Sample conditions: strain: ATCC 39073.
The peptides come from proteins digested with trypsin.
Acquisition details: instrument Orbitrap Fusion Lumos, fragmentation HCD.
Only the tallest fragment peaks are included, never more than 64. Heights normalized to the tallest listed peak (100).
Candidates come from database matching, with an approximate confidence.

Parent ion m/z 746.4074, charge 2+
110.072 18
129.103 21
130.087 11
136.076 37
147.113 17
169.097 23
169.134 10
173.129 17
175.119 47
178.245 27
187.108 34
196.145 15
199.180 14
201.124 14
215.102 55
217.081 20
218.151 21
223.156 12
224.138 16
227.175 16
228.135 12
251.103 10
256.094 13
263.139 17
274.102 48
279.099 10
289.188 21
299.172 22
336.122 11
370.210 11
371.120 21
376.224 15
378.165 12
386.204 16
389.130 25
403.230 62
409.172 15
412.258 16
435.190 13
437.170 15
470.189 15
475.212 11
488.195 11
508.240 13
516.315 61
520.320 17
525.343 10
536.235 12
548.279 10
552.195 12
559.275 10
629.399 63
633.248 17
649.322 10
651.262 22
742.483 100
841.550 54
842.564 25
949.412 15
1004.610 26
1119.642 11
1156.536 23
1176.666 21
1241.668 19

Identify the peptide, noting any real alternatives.
VDTGDYVIIINAAK
Assignment confidence: 99%

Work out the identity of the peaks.
129.103 (y1-H2O) | 130.087 (y1-NH3) | 136.076 (immonium Y) | 147.113 (y1) | 187.108 (a2) | 199.180 (int. II-CO) | 201.124 (y2-NH3) | 215.102 (b2) | 217.081 (int. DT) | 218.151 (y2) | 227.175 (int. II) | 228.135 (int. IN) | 251.103 (int. DY-CO) | 256.094 (int. DTG-H2O) | 263.139 (int. YV) | 274.102 (int. DTG) | 279.099 (int. DY) | 289.188 (y3) | 299.172 (int. INA) | 336.122 (int. GDY) | 370.210 (int. INAA) | 376.224 (int. YVI) | 378.165 (int. DYV) | 386.204 (y4-NH3) | 389.130 (int. DTGD) | 403.230 (y4) | 412.258 (int. IINA) | 435.190 (int. GDYV) | 437.170 (int. TGDY) | 470.189 (b5-H2O) | 488.195 (b5) | 516.315 (y5) | 629.399 (y6) | 633.248 (b6-H2O) | 651.262 (b6) | 742.483 (y7) | 841.550 (y8) | 1004.610 (y9) | 1119.642 (y10) | 1176.666 (y11)

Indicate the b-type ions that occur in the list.
b2, b5 and b6.

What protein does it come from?
Large ribosomal subunit protein uL13 (rplM, Q2RFT2), residues 48 to 61; number of other genes with the same peptide: 1.

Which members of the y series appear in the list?
y1, y2, y3, y4, y5, y6, y7, y8, y9, y10 and y11.

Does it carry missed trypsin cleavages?
None present.